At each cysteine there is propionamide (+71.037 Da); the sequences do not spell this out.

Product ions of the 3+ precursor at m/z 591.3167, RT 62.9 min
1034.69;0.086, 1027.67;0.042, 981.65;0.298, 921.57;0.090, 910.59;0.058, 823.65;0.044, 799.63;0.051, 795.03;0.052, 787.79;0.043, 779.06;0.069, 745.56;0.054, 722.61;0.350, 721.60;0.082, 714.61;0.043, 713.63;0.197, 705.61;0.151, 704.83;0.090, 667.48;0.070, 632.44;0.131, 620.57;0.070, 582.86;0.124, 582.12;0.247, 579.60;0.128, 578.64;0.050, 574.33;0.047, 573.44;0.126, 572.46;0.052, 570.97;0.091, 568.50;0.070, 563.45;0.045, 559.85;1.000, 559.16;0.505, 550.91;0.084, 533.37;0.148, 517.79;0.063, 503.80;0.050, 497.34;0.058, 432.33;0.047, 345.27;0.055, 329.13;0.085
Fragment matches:
y14^2: 722.61
y14-18^2: 713.63
b14-18^2: 705.61
y5: 533.37
y6: 632.44
b5: 573.44
b11^2: 570.97
b3: 329.13
b12^2: 620.57
y15^2: 779.06
y3: 345.27
y7: 745.56
y4: 432.33
b5+i: 574.33
b10: 1027.67
Call: NTIPFDPNGALVTSGIR (99%)
Molecular formula: C78H126N22O25
Calculated mass: 1770.9264 Da
Explained intensity: 32%
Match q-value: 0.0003
Protein: Serine hydroxymethyltransferase (glyA, Q183G0)
Position in protein: 342-358
Order taken from the database: N1-T2, P4-F5, D6-A10, G15-R17

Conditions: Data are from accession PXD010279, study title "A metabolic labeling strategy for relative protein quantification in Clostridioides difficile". Species of origin: Clostridioides difficile 630. Cytosolic protein from sonicated cells, 14N sample mixed 1:1 with 15N heavy standard, SDS-PAGE with 10 gel slices, in-gel trypsin digestion, iRT peptides; nanoLC C18 80 min gradient, LTQ Orbitrap Velos Pro, top-20 DDA. Sample details: strain: 630Δerm; material: cells; extract: cytosolic protein fraction; medium: brain heart infusion (BHI) complex medium; time: late exponential phase; internal standard: 15N-labelled cells grown on 15N-CDCM. Proteins were subjected to digestion with trypsin. Instrument: LTQ Orbitrap Velos, CID. The fragment scans are low resolution (about ±0.5 m/z).